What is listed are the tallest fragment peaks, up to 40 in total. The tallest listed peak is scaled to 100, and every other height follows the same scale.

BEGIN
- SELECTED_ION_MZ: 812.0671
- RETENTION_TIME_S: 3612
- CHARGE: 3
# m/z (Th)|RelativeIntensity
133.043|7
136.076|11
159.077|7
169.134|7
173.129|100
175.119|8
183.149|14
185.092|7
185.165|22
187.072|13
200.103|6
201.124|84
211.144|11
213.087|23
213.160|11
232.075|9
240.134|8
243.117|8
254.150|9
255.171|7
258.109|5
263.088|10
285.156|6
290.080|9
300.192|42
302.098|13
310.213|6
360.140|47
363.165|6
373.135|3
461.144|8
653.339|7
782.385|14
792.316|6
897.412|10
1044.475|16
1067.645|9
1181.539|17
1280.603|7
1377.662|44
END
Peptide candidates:
- SIVIAC(+57.02)ENGLPVHFDESFFRP (very likely)
Modifications: carbamidomethylation on C6
Chemical formula: C111H164N28O32S
Mass error: +0.3 ppm
Explained intensity: 68%
Bond coverage: 9 of 20
Protein match: Angiogenin (ANG, Q5VI84)
Protein positions: 126-146
Protein's organism: Equus caballus
Assigned peaks: 133.043 imm C(cam); 173.129 a2; 183.149 LP-CO internal; 185.165 IV-CO internal; 201.124 b2; 211.144 LP internal; 213.160 IV internal; 232.075 AC(+57.02) internal; 285.156 NGL internal; 290.080 C(+57.02)E internal; 300.192 b3; 310.213 LPV internal; 461.144 C(+57.02)ENG internal; 653.339 y5; 782.385 y6; 897.412 y7; 1044.475 y8; 1181.539 y9; 1280.603 y10; 1377.662 y11

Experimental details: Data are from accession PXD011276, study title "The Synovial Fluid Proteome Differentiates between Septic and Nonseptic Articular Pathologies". Biological source: Equus caballus. The study profiles the equine synovial fluid proteome to find protein markers that separate septic from non-septic joint disease, and osteoarthritis from osteochondrosis. Synovial fluid from clinically diagnosed horses and from healthy abattoir joints was compared by label-free quantitative proteomics. The runs here cover the healthy, osteoarthritis and osteochondrosis groups. Sample conditions: material: synovial fluid; health: osteochondrosis; extract: ProteoMiner low-abundance protein enrichment, on-bead tryptic digest. Protease for the digest: trypsin. The instrument used was Q Exactive.